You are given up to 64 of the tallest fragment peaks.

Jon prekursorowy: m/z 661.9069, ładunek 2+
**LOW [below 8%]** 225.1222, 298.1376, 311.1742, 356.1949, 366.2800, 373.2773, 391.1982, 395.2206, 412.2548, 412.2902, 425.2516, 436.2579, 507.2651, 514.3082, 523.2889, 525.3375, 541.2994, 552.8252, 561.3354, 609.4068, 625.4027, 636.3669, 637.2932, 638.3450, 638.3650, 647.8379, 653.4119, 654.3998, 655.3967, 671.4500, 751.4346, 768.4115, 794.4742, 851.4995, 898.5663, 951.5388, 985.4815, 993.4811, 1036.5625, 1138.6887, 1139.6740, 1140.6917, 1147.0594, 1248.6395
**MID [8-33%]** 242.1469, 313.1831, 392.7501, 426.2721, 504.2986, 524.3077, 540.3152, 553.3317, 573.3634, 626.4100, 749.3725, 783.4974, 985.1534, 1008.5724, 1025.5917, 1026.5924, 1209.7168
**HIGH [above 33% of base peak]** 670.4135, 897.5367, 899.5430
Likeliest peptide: IALQNLPAELIK
Probability correct: 99%
Alternatives: none
Molecular formula: C61H107N15O17; Calculated monoisotopic mass: 1321.7969 Da; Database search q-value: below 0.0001; Observed mass: 1321.799 Da
Peak annotations: 373.2773 -> y3+, 573.3634 -> y5+, 670.4135 -> y6+, 783.4974 -> y7+, 897.5367 -> y8+, 1025.5917 -> y9+, 1138.6887 -> y10+, 1209.7168 -> y11+, 426.2721 -> b4+, 540.3152 -> b5+, 1008.5724 -> y9-NH3+, 504.2986 -> y9-H2O++, 561.3354 -> y10-NH3++, 523.2889 -> b5-NH3+, 636.3669 -> b6-NH3+, 298.1376 -> int PAE, 356.1949 -> int LQN, 524.3077 -> int PAELI

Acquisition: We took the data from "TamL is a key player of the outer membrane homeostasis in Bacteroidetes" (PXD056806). Sample: Flavobacterium johnsoniae. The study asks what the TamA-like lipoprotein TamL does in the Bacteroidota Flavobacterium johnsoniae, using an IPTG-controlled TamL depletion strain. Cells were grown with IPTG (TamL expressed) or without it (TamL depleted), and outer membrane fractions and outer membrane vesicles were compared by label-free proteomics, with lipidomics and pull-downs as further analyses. Conditions of this sample: medium: CYE medium. Proteins were proteolysed with trypsin. The measurements were made on timsTOF Pro.